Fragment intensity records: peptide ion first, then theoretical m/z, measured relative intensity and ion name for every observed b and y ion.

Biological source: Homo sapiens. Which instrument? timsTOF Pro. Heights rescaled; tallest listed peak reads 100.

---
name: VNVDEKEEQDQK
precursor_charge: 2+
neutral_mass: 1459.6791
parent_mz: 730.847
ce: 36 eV
Mz: [313.19, 390.20, 518.26, 647.30, 685.35, 776.34, 814.39, 904.44, 943.44, 1033.48, 1148.51, 1186.52, 1247.57, 1314.58]
int: [79, 77, 30, 59, 16, 49, 32, 38, 54, 57, 26, 100, 47, 13]
assignment: ["b3", "y3", "y4", "y5", "b6", "y6", "b7", "y7", "b8", "y8", "y9", "b10", "y10", "b11"]

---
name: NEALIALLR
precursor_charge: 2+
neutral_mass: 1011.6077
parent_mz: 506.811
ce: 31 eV
Mz: [244.09, 315.13, 401.29, 428.21, 472.32, 585.41, 612.34, 698.49, 769.53, 898.57]
int: [22, 11, 24, 11, 20, 59, 34, 50, 100, 33]
assignment: ["b2", "b3", "y3", "b4", "y4", "y5", "b6", "y6", "y7", "y8"]

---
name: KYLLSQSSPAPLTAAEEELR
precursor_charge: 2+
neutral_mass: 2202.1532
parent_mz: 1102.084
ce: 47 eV
Mz: [405.25, 605.37, 746.37, 817.41, 820.46, 907.49, 1075.58, 1128.59, 1296.68, 1383.71, 1386.76, 1470.74]
int: [48, 100, 56, 39, 16, 90, 41, 29, 46, 49, 18, 37]
assignment: ["b3", "b5", "y6", "y7", "b7", "b8", "b10", "y10", "y12", "y13", "b13", "y14"]

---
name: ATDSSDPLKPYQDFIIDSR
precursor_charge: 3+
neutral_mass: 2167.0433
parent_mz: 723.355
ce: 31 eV
Mz: [262.15, 490.26, 577.21, 603.35, 627.31, 652.31, 709.83, 750.41, 787.35, 796.43, 853.94, 865.44, 897.46, 915.44, 940.97, 993.50, 998.49, 1253.62, 1303.62]
int: [74, 83, 42, 100, 78, 66, 13, 29, 57, 49, 58, 67, 34, 71, 72, 22, 72, 41, 26]
assignment: ["y2", "y4", "b6", "y5", "y10(2+)", "b12(2+)", "b13(2+)", "y6", "b8", "y13(2+)", "y14(2+)", "y7", "y15(2+)", "b9", "y16(2+)", "y8", "y17(2+)", "y10", "b12"]

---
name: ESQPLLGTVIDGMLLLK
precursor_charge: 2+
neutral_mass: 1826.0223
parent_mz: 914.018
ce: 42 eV
Mz: [345.14, 555.28, 668.36, 674.43, 725.38, 789.45, 902.54, 1159.68, 1272.76, 1454.76, 1482.90]
int: [100, 74, 54, 70, 77, 56, 42, 65, 33, 18, 52]
assignment: ["b3", "b5", "b6", "y6", "b7", "y7", "y8", "y11", "y12", "b14", "y14"]

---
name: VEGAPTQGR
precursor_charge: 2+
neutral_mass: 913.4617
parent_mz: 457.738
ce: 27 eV
Mz: [461.25, 558.30, 629.34, 686.36, 815.40]
int: [100, 47, 58, 71, 49]
assignment: ["y4", "y5", "y6", "y7", "y8"]

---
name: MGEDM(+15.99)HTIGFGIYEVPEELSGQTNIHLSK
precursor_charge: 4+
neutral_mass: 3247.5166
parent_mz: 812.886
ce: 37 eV
Mz: [466.19, 484.29, 596.74, 734.82, 776.90, 812.46, 826.44, 890.96, 931.36, 940.52, 972.49, 997.54, 1026.44, 1029.03, 1084.57, 1135.45, 1305.56]
int: [58, 16, 49, 67, 100, 69, 64, 66, 38, 38, 66, 28, 6, 50, 12, 48, 27]
assignment: ["b8(2+)", "y4", "b11(2+)", "b13(2+)", "y14(2+)", "y7", "y15(2+)", "y16(2+)", "b8", "y8", "y17(2+)", "y9", "b18(2+)", "y18(2+)", "y10", "b10", "b12"]

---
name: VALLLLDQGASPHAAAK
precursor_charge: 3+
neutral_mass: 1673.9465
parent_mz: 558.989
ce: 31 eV
Mz: [360.22, 397.28, 405.22, 497.28, 510.36, 526.76, 583.30, 594.34, 639.84, 681.37, 752.40, 752.93, 809.43, 937.48, 1052.51, 1165.60, 1278.68]
int: [41, 39, 41, 50, 25, 50, 52, 24, 32, 20, 54, 36, 100, 32, 37, 28, 33]
assignment: ["y4", "b4", "y9(2+)", "y5", "b5", "y11(2+)", "y12(2+)", "y6", "y13(2+)", "y7", "y8", "y15(2+)", "y9", "y10", "y11", "y12", "y13"]

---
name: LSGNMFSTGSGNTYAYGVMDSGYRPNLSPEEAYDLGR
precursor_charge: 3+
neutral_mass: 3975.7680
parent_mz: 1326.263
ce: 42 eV
Mz: [372.19, 623.31, 650.30, 694.35, 737.33, 808.90, 838.38, 918.95, 1049.49, 1085.50, 1163.54, 1245.07, 1280.59, 1412.65, 1488.64, 1498.18, 1620.73]
int: [48, 55, 81, 24, 57, 100, 60, 63, 38, 59, 38, 43, 80, 63, 23, 80, 81]
assignment: ["b4", "y5", "b6", "y6", "b7", "y14(2+)", "b8", "y16(2+)", "y9", "y19(2+)", "y21(2+)", "y22(2+)", "y23(2+)", "y25(2+)", "b15", "y27(2+)", "y30(2+)"]

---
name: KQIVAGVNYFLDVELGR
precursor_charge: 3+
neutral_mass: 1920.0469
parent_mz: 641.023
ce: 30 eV
Mz: [345.22, 405.75, 469.31, 474.27, 540.35, 560.81, 573.34, 597.37, 662.85, 688.36, 696.44, 776.41, 801.45, 810.48, 845.46, 948.51, 973.55, 1120.61, 1225.62, 1233.70, 1348.73]
int: [30, 68, 29, 50, 42, 59, 39, 35, 50, 56, 44, 35, 100, 68, 14, 42, 27, 23, 18, 12, 28]
assignment: ["y3", "b8(2+)", "b4", "y4", "b5", "b10(2+)", "y5", "b6", "y11(2+)", "y6", "b7", "y14(2+)", "y7", "b8", "b15(2+)", "y8", "b9", "b10", "y10", "b11", "b12"]

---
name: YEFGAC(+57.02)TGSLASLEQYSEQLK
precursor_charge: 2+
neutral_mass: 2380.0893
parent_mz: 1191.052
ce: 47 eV
Mz: [517.30, 568.24, 604.33, 728.27, 767.39, 829.32, 886.34, 895.45, 973.37, 1024.49, 1086.46, 1137.58, 1157.49, 1486.65]
int: [60, 8, 50, 56, 41, 7, 100, 60, 39, 32, 36, 25, 44, 14]
assignment: ["y4", "b5", "y5", "b6", "y6", "b7", "b8", "y7", "b9", "y8", "b10", "y9", "b11", "b14"]

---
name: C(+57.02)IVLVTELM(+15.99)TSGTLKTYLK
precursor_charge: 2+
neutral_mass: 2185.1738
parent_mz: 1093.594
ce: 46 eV
Mz: [274.12, 373.19, 486.27, 815.43, 1075.55, 1700.91]
int: [81, 88, 62, 70, 100, 52]
assignment: ["b2", "b3", "b4", "b7", "b9", "y15"]

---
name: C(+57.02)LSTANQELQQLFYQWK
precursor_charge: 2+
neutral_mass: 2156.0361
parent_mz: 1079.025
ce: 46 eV
Mz: [333.19, 361.15, 461.25, 462.20, 624.31, 771.38, 775.34, 884.47, 1012.53, 1017.47, 1140.58, 1145.53, 1382.71, 1510.77, 1696.80]
int: [59, 62, 67, 53, 79, 79, 36, 100, 43, 49, 29, 47, 47, 45, 21]
assignment: ["y2", "b3", "y3", "b4", "y4", "y5", "b7", "y6", "y7", "b9", "y8", "b10", "y10", "y11", "b14"]